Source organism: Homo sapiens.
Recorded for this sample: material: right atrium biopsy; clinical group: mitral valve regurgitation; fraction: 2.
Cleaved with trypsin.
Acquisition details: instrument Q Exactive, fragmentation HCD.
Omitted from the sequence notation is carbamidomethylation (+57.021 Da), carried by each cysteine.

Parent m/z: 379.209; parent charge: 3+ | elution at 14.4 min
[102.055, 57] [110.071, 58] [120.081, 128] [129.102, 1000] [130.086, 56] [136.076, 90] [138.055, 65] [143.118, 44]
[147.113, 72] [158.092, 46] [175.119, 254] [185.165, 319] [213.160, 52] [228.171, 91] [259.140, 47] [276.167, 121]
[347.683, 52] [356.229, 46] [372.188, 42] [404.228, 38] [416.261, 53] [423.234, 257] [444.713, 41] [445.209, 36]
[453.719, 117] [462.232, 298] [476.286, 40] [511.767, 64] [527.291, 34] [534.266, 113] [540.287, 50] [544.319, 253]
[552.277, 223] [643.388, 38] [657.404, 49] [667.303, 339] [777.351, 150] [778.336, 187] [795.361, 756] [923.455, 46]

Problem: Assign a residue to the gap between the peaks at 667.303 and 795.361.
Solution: The difference is 128.058, which corresponds to glutamine (Q), residue mass 128.059.

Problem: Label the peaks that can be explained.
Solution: 795.361 y6; 667.303 y5; 185.165 a2; 462.232 y7²⁺; 423.234 y3; 175.119 y1; 552.277 y4; 778.336 y6-NH3; 777.351 y6-H2O; 120.081 Imm-F; 276.167 y2; 453.719 y7-NH3²⁺; 534.266 y4-H2O; 228.171 int. VK; 511.767 y8²⁺; 102.055 Imm-E; 213.160 b2; 259.140 y2-NH3; 158.092 y1-NH3; 356.229 int. VKQ; 923.455 y7; 372.188 int. KQD

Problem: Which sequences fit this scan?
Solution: IVKQDEFTR [99%]

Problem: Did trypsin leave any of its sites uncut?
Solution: Yes, 1: after K3.

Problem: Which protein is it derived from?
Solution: Titin (TTN, Q8WZ42), residues 8243 to 8251.

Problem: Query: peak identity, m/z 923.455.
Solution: m/z 923.455 corresponds to y7, i.e. the last 7 residues (KQDEFTR), charge 1+.

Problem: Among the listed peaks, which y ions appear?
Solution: y1, y2, y3, y4, y5, y6, y7 and y8.